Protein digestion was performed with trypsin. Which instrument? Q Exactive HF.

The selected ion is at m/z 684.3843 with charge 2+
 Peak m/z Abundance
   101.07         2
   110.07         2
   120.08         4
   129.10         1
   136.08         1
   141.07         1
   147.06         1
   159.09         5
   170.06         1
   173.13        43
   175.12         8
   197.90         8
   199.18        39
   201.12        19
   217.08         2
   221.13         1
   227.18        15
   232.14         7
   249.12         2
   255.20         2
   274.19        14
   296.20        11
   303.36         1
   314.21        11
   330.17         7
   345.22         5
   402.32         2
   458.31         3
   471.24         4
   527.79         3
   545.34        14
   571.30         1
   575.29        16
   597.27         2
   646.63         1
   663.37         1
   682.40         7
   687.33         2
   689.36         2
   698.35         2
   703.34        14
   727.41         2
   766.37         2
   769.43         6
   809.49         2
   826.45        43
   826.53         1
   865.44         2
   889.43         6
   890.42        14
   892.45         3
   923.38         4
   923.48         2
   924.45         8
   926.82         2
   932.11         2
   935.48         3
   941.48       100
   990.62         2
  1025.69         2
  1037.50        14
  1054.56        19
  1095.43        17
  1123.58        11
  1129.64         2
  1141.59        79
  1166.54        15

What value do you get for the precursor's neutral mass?
Computed: 1366.754 Da. Method: (m/z − 1.00728) × 2.

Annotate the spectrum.
175.12 [y1 +R], 232.14 [y2 +G], 345.22 [y3 +I], 458.31 [y4 +I], 545.34 [y5 +S], 682.40 [y6 +H], 769.43 [y7 +S], 826.45 [y8 +G], 941.48 [y9 +N(deam)], 471.24 [y9²⁺], 1054.56 [y10 +L], 527.79 [y10²⁺], 1141.59 [y11 +S], 571.30 [y11²⁺], 227.18 [b2 +LI], 314.21 [b3 +S], 924.45 [y9-NH3], 1123.58 [y11-H2O], 296.20 [b3-H2O], 892.45 [b9-H2O], 199.18 [a2], 173.13 [int IS-CO], 201.12 [int IS], 110.07 [H immonium]

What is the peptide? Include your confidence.
- LISLN(deam)GSHSIIGR, probability 0.99

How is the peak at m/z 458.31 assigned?
m/z 458.31 is y4: the last 4 residues (IIGR), charge 1+.

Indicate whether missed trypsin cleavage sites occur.
Zero.

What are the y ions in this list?
y1, y2, y3, y4, y5, y6, y7, y8, y9, y10 and y11.

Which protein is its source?
Superoxide dismutase [Cu-Zn] (SOD, Q01137), residues 102 to 114; number of other genes with the same peptide: 1.